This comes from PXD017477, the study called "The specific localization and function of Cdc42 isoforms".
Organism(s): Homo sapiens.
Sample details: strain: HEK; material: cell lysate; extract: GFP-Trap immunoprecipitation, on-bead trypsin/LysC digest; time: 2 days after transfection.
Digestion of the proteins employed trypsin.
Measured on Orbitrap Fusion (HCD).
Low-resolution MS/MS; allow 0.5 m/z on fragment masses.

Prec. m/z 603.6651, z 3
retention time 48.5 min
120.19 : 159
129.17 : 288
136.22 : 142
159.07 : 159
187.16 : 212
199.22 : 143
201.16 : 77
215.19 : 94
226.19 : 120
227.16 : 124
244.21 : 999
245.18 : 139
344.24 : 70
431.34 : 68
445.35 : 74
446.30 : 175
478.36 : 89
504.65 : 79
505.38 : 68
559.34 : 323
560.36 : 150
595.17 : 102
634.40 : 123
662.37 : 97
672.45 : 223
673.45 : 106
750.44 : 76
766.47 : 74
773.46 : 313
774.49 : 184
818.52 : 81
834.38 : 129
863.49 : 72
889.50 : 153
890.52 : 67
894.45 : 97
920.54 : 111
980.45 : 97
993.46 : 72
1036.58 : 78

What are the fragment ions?
| m/z | ion |
|---|---|
| 120.19 | immonium F |
| 129.17 | y1-H2O |
| 226.19 | y2-H2O |
| 227.16 | y2-NH3 |
| 244.21 | y2 |
| 445.35 | b8²⁺ |
| 446.30 | y4 |
| 505.38 | a4 |
| 559.34 | y5 |
| 560.36 | y5 isotope |
| 672.45 | y6 |
| 673.45 | y6 isotope |
| 773.46 | y7 |
| 774.49 | y7 isotope |
| 818.52 | b7 |
| 889.50 | b8 |
| 890.52 | b8 isotope |
| 920.54 | y8 |
| 1036.58 | b9 |

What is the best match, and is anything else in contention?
{"KFKEVGEAFTILSDPK": "99%"}

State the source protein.
DnaJ homolog subfamily C member 7 (DNAJC7, Q99615), residues 427 to 442.

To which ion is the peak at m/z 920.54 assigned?
Ion: y8. m/z: 920.54. Corresponds to the last 8 residues (FTILSDPK), charge 1+.